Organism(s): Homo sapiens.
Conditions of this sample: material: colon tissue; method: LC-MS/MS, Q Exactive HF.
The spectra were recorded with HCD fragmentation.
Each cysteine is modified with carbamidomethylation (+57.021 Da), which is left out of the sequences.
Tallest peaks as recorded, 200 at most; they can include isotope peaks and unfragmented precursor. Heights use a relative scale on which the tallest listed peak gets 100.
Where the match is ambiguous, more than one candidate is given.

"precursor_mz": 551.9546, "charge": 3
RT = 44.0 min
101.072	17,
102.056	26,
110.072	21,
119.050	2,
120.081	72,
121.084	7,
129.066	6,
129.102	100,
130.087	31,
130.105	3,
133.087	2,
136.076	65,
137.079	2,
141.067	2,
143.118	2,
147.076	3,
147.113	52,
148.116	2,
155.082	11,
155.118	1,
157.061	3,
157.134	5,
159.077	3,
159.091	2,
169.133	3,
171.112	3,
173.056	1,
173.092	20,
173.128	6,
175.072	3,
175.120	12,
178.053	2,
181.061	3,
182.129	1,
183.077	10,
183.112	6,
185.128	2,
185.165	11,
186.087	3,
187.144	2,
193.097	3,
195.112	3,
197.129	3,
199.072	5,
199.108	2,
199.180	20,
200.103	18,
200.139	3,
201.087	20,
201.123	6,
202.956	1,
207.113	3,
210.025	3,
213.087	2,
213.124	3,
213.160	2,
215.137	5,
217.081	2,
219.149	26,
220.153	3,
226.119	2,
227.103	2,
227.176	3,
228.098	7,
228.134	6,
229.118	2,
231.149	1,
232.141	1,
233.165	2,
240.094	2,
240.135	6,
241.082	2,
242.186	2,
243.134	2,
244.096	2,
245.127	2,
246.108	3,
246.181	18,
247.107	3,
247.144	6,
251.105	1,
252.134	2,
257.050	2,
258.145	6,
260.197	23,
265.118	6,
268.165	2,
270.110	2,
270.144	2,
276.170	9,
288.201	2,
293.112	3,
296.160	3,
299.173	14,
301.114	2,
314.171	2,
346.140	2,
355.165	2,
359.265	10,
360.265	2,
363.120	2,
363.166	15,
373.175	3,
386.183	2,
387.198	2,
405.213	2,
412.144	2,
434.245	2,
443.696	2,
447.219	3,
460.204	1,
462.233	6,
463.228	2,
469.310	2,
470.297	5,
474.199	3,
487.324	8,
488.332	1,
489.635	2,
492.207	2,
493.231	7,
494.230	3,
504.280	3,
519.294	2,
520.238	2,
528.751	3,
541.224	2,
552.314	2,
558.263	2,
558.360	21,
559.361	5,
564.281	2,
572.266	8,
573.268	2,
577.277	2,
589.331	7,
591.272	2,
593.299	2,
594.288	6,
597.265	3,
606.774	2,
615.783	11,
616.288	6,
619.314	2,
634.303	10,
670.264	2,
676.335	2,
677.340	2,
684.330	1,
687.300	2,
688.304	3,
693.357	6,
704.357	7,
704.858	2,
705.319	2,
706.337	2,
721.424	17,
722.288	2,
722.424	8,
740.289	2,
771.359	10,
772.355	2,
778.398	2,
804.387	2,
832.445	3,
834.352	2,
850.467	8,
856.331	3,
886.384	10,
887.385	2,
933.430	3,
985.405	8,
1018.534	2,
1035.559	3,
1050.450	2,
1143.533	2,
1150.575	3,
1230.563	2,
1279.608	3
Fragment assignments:
147.11,y1
260.20,y2
359.27,y3
487.32,y4
558.36,y5
721.42,y6
850.47,y7
1035.56,y9
1150.58,y10
1279.61,y11
704.36,y12++
247.14,b2
504.28,b4
619.31,b5
676.34,b6
804.39,b7
933.43,b8
129.10,y1-H2O
130.09,y1-NH3
242.19,y2-H2O
469.31,y4-H2O
470.30,y4-NH3
832.45,y7-H2O
219.15,a2
299.17,AQV internal
301.11,DGQ internal
363.17,YAQ internal
405.21,FKE internal
462.23,YAQV internal
492.21,QEYA internal
520.24,FKED internal
101.07,immonium Q
102.06,immonium E
120.08,immonium F
136.08,immonium Y
121.08,immonium F 13C
130.11,y1-H2O 13C
137.08,immonium Y 13C
148.12,y1 13C
220.15,a2 13C
360.27,y3 13C
488.33,y4 13C
559.36,y5 13C
677.34,b6 13C
704.86,y12++ 13C
722.42,y6 13C
Sequence: VFKEDGQEYAQVIK
Posterior probability: 0.99
Runners-up: n/a
Share of listed intensity explained: 52%; Backbone bonds with an ion: 12 of 13; Precursor neutral mass: 1652.842 Da; Stretches of unproven order: V1-F2